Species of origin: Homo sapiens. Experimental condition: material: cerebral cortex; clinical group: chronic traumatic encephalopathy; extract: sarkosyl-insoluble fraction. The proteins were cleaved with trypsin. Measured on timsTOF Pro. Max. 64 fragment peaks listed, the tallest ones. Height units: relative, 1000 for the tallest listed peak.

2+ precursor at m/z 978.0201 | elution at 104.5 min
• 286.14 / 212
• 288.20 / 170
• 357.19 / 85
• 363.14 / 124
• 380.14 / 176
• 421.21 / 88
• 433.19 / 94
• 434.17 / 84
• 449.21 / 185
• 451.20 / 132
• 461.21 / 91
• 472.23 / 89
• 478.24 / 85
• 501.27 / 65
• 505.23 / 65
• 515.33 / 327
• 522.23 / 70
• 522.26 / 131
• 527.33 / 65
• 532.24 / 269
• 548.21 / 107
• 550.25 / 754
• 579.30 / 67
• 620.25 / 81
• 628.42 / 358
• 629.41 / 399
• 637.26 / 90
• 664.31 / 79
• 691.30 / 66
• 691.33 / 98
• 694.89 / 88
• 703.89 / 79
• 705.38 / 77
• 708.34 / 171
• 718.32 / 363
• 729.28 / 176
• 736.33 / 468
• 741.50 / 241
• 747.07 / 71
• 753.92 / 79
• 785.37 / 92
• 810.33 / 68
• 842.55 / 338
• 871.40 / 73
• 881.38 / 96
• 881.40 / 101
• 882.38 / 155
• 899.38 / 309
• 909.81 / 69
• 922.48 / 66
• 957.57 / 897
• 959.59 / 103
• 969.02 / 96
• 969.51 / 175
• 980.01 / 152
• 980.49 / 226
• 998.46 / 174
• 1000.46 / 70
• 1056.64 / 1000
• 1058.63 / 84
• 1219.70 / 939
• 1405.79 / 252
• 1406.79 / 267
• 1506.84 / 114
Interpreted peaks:
y2: 288.20
y4: 515.33
y5: 628.42
y6: 741.50
y7: 842.55
y8: 957.57
y9: 1056.64
y10: 1219.70
y11: 1405.79
y12: 1506.84
y12^2: 753.92
b3: 286.14
b4: 449.21
b5: 550.25
b6: 736.33
b7: 899.38
b8: 998.46
y11-NH3^2: 694.89
b5-H2O: 532.24
b6-H2O: 718.32
b7-H2O: 881.38
a4: 421.21
a5: 522.26
a6: 708.34
a7: 871.40
p-H2O^2: 969.02
p-NH3^2: 969.51
internal DYT: 380.14
internal YTW: 451.20
y11+i: 1406.79
Proposed sequence: AVDYTWYVDTILNLIR
Probability: 99%
Alternative assignments: nothing close
Modifications: none
Formula: C92H139N21O26
Calculated mass: 1954.0200 Da
Mass error: +2.9 ppm
Matched intensity: 72%
Bonds covered: 11 of 15
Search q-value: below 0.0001
Organism: Homo sapiens
Termini: one end was not made by the enzyme